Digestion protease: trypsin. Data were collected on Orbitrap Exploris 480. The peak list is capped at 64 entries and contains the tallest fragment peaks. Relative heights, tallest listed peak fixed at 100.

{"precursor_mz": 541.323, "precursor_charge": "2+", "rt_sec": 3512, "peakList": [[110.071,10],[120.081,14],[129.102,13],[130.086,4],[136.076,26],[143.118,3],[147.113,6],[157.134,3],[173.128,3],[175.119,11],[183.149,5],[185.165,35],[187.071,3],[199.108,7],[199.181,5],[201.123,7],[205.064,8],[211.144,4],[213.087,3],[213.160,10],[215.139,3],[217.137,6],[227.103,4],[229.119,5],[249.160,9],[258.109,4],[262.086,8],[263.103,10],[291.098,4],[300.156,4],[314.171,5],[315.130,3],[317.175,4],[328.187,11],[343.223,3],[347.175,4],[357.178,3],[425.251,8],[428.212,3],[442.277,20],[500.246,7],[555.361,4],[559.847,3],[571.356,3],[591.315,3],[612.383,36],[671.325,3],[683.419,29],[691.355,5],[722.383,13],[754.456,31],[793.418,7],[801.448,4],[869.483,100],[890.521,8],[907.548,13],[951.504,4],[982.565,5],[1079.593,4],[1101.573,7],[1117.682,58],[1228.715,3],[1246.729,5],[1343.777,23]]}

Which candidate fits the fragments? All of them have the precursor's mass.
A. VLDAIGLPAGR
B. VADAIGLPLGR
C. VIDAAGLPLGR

Final answer: C, VIDAAGLPLGR.

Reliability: 99%
Labelled peaks: y1 at 175.119 | int(LP-CO) at 183.149 | a2 at 185.165 | int(DA) at 187.071 | int(ID-CO) at 201.123 | int(LP) at 211.144 | b2 at 213.160 | int(ID) at 229.119 | int(DAA) at 258.109 | int(IDA) at 300.156 | int(DAAG) at 315.130 | b3 at 328.187 | y4-NH3 at 425.251 | y4 at 442.277 | y5 at 555.361 | y6 at 612.383 | y7 at 683.419 | y8 at 754.456 | y9 at 869.483 | y10 at 982.565